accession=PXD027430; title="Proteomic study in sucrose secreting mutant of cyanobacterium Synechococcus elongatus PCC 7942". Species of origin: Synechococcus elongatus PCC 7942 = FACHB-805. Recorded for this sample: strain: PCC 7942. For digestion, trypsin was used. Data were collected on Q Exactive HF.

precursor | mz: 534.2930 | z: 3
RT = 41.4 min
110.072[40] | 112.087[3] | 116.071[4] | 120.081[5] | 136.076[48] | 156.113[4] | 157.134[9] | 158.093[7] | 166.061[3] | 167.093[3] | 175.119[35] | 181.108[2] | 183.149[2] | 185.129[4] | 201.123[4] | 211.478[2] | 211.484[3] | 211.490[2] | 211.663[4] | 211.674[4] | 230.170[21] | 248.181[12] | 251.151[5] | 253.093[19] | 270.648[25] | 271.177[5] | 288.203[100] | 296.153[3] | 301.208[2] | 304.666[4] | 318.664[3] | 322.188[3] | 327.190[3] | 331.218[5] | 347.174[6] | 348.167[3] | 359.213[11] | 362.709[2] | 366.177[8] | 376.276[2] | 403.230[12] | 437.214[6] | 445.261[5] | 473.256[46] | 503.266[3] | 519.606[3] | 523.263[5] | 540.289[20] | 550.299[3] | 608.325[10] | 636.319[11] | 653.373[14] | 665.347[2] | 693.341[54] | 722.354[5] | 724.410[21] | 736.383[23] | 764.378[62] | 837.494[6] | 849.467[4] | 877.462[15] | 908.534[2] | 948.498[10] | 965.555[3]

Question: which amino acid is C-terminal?
Arginine [R].

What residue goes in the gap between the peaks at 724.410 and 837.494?
gap=113.084; residue=leucine or isoleucine (L/I); residue mass=113.084

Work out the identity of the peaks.
175.119 y1+ +R, 288.203 y2+ +I, 403.230 y3+ +D, 540.289 y4+ +H, 270.648 y4++, 653.373 y5+ +I, 327.190 y5++, 724.410 y6+ +A, 362.709 y6++, 837.494 y7+ +L, 908.534 y8+ +A, 965.555 y9+ +G, 359.213 b1+ +[TMT6plex]-E, 473.256 b2+ +N, 636.319 b3+ +Y, 693.341 b4+ +G, 764.378 b5+ +A, 877.462 b6+ +L, 948.498 b7+ +A, 158.093 y1-NH3+, 271.177 y2-NH3+, 523.263 y4-NH3+, 331.218 a1+, 445.261 a2+, 608.325 a3+, 665.347 a4+, 736.383 a5+, 849.467 a6+, 157.134 internal AL-CO, 185.129 internal AL, 251.151 internal IH, 253.093 internal HD, 322.188 internal AIH, 366.177 internal IHD, 437.214 internal AIHD, 110.072 imm H, 112.087 imm R-NH3, 136.076 imm Y, 230.170 cleaved tag

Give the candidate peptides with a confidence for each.
[TMT6plex]-ENYGALAIHDIR 99%

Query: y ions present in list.
y1, y2, y3, y4, y5, y6, y7, y8 and y9.

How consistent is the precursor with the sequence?
Calc. m/z 534.2930, error 0.0 ppm.

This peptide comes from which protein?
Methylase involved in ubiquinone/menaquinone biosynthesis-like (Synpcc7942_0046, Q31S91), residues 32 to 43.

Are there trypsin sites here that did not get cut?
No.